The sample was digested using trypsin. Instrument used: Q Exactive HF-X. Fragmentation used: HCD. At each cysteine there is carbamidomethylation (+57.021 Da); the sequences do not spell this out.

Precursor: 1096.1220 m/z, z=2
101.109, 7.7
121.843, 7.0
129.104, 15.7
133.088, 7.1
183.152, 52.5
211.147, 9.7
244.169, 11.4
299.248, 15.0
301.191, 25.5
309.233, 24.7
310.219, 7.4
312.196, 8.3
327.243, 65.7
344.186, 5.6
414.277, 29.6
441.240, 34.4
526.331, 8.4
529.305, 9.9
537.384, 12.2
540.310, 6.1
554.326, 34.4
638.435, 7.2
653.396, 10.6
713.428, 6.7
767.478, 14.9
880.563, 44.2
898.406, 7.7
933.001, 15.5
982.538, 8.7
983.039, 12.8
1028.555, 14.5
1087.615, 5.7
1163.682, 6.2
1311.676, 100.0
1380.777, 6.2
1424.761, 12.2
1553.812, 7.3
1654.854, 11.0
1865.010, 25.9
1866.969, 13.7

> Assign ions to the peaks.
{"y2": 244.169, "y3": 301.191, "y4": 414.277, "y5": 529.305, "y7": 713.428, "y9": 1028.555, "y12": 1311.676, "y13": 1424.761, "y14": 1553.812, "y15": 1654.854, "y17": 1865.010, "y17 2+": 933.001, "y18 2+": 982.538, "b3": 327.243, "b5": 537.384, "b6": 638.435, "b7": 767.478, "b8": 880.563, "b11": 1163.682, "y1-H2O": 129.104, "b2-NH3": 211.147, "b3-H2O": 309.233, "b3-NH3": 310.219, "a1": 101.109, "a3": 299.248, "parent-NH3 2+": 1087.615, "PIT internal": 312.196, "ITE internal": 344.186, "PITE internal": 441.240, "PITEI internal": 554.326, "y18 2+ iso1": 983.039}

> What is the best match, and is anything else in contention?
KVVPITEIPADWEALDIGPK (prob. 99%)

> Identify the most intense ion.
The signal at m/z 1311.676 is annotated y12: the last 12 residues (PADWEALDIGPK), charge 1+.

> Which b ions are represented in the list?
b3, b5, b6, b7, b8 and b11.

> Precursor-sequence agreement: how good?
A theoretical m/z of 1096.1041 puts the error at +16.3 ppm.

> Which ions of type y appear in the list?
y2, y3, y4, y5, y7, y9, y12, y13, y14, y15, y17 and y18.